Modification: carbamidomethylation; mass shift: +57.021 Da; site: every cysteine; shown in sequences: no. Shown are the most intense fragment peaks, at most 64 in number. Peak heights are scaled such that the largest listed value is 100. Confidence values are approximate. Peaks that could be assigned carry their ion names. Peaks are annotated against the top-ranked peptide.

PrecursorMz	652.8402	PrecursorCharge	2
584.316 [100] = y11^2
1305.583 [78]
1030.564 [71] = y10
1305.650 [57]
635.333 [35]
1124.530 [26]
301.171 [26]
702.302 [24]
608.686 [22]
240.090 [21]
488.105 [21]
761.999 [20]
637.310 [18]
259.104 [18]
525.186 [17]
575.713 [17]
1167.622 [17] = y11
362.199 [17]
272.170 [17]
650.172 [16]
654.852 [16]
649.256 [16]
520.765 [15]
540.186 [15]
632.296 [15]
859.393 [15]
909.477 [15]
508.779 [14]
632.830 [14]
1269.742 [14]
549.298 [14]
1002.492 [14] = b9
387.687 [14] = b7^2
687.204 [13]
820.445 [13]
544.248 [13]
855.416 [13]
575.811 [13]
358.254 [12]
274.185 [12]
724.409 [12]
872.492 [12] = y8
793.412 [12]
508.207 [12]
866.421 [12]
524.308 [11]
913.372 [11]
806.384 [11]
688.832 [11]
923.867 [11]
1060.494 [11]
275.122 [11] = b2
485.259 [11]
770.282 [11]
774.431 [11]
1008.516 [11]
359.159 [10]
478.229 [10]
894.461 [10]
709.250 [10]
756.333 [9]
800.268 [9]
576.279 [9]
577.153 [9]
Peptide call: HHGTPMLLDGVK
Match confidence: 90%
Mods: none
Molecular formula: C57H93N17O16S
Backbone bonds with an ion: 5 of 11
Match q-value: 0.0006
Source protein: Adipose-secreted signaling protein (Adissp, Q9D1K7)
Organism: Mus musculus
Observed mass: 1303.666 Da

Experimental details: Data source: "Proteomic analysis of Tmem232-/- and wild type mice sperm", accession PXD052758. Sample origin: Mus musculus. Peptides were generated by digestion with trypsin. Acquisition instrument: timsTOF Pro. Peaks come from MaxQuant's processed lists, in which most multiply charged fragments are given as 1+.